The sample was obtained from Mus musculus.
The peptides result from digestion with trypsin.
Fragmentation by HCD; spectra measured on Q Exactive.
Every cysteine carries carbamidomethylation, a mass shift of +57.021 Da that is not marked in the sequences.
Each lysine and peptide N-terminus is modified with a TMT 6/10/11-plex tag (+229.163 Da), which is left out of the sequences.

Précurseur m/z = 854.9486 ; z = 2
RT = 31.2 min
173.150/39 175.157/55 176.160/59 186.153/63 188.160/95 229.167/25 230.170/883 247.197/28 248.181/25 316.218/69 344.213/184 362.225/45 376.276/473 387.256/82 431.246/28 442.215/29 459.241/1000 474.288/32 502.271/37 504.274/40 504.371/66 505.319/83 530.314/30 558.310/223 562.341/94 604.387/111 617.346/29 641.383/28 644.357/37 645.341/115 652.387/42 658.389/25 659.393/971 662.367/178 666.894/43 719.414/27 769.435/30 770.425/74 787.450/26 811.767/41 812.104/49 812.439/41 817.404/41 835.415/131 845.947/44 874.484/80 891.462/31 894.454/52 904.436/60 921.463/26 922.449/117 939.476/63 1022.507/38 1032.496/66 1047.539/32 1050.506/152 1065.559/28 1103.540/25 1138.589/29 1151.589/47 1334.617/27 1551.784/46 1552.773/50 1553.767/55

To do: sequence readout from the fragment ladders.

The precursor at m/z 854.9486, charge 2+, has a neutral mass of 1707.883 Da.

y series, read from the C-terminus, starting from water plus a proton (19.018):
y1 376.276: +357.258 = K(+229.16)
y2 505.319: +129.043 = E
y3 562.341: +57.022 = G
y4 659.393: +97.052 = P
y5 787.450: +128.057 = Q
y6 874.484: +87.034 = S
y8 1151.589: +277.105 = a gap (could be N + Y, in either order)
Step from the final y ion to the whole peptide (MH+): 557.30 = a gap of unknown composition

With a proton (1.007) as the starting point, the b ladder from the N-terminus reads:
b1 344.213: +343.206 = N with the terminal +229.16
b2 459.241: +115.028 = D
b3 558.310: +99.069 = V
b4 645.341: +87.031 = S
b5 835.415: +190.074 = W(+3.99)
b6 922.449: +87.034 = S
b7 1050.506: +128.057 = Q

Peptide matched to the spectrum: NDVSW[+3.9949]SQPGEK, computed mass 1707.883 Da.

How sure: probable, 90%
Interpreted peaks: {"376.276": "y1", "505.319": "y2", "562.341": "y3", "659.393": "y4", "787.450": "y5", "874.484": "y6", "1151.589": "y8", "344.213": "b1", "459.241": "b2", "558.310": "b3", "645.341": "b4", "835.415": "b5", "922.449": "b6", "1050.506": "b7", "641.383": "y4-H2O", "769.435": "y5-H2O", "770.425": "y5-NH3", "1047.539": "y7-NH3", "442.215": "b2-NH3", "817.404": "b5-H2O", "904.436": "b6-H2O", "1032.496": "b7-H2O", "316.218": "a1", "431.246": "a2", "530.314": "a3", "617.346": "a4", "894.454": "a6", "1022.507": "a7", "845.947": "p-H2O²⁺", "230.170": "cleaved tag"}